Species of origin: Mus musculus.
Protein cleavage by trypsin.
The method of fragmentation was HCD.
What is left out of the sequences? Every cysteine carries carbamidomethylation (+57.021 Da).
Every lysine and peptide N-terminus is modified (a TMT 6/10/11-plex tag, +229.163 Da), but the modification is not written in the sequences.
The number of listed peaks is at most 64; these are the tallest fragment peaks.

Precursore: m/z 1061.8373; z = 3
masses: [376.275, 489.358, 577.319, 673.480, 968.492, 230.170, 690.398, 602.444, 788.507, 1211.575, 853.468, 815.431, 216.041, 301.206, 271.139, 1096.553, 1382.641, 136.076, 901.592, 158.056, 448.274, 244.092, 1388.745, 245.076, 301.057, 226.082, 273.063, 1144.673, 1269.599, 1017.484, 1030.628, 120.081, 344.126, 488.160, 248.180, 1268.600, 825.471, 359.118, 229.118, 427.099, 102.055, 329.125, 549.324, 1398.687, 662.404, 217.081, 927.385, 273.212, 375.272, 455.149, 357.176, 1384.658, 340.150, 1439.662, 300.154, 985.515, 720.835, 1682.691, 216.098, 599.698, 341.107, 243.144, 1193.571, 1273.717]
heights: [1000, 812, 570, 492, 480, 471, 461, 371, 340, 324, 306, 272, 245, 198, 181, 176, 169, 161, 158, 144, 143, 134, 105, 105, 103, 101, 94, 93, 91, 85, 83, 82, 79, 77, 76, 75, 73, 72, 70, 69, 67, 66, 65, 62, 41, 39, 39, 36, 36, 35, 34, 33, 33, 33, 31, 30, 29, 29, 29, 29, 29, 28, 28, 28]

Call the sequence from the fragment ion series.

The precursor m/z of 1061.8373 at charge 3+ translates to a neutral mass of 3182.490 Da.

y ions, from the C-terminus, starting at water plus a proton (19.018):
y1 376.275: +357.257 = K(+229.16)
y2 489.358: +113.083 = L/I
y3 602.444: +113.086 = L/I
y4 673.480: +71.036 = A
y5 788.507: +115.027 = D
y6 901.592: +113.085 = L/I
y7 1030.628: +129.036 = E
y8 1144.673: +114.045 = N
y9 1273.717: +129.044 = E
y10 1388.745: +115.028 = D
How far from the last y ion to MH+? 1794.75 = a gap, left open

Series: b; read from: N-terminus; start: a proton (1.007):
b1 301.206: +300.199 = A with the terminal +229.16
b2 448.274: +147.068 = F
b3 577.319: +129.045 = E
b4 690.398: +113.079 = L/I
b5 853.468: +163.070 = Y
b6 968.492: +115.024 = D
b7 1096.553: +128.061 = Q
b8 1211.575: +115.022 = D
b9 1268.600: +57.025 = G
b10 1382.641: +114.041 = N
b11 1439.662: +57.021 = G
b12 1682.691: +243.029 = Y(+79.97)

Joining the ladders at b 1682.691 and y 1388.745: 113.07 = L/I

The peptide AFELYDQDGNGY(+79.97)IDENELDALLK is the match, with a theoretical mass of 3182.510 Da. The ladders do not distinguish L from I.

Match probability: 0.90
Marked peaks:
* 376.275 = y1
* 489.358 = y2
* 577.319 = b3
* 673.480 = y4
* 968.492 = b6
* 230.170 = whole tag
* 690.398 = b4
* 602.444 = y3
* 788.507 = y5
* 1211.575 = b8
* 853.468 = b5
* 216.041 = imm. Y(ph)
* 301.206 = b1
* 1096.553 = b7
* 1382.641 = b10
* 136.076 = imm. Y
* 901.592 = y6
* 448.274 = b2
* 244.092 = DQ internal
* 1388.745 = y10
* 245.076 = DE internal
* 301.057 = GY(+79.97) internal
* 273.063 = GY(+79.97)-CO internal
* 1144.673 = y8
* 1269.599 = b9+i
* 1030.628 = y7
* 120.081 = imm. F
* 488.160 = DENE internal
* 1268.600 = b9
* 825.471 = a5
* 359.118 = DQD internal
* 229.118 = ID internal
* 102.055 = imm. E
* 549.324 = a3
* 662.404 = a4
* 217.081 = DE-CO internal
* 273.212 = a1
* 357.176 = NEL internal
* 1439.662 = b11
* 300.154 = LDA internal
* 1682.691 = b12
* 216.098 = DQ-CO internal
* 1193.571 = b8-H2O
* 1273.717 = y9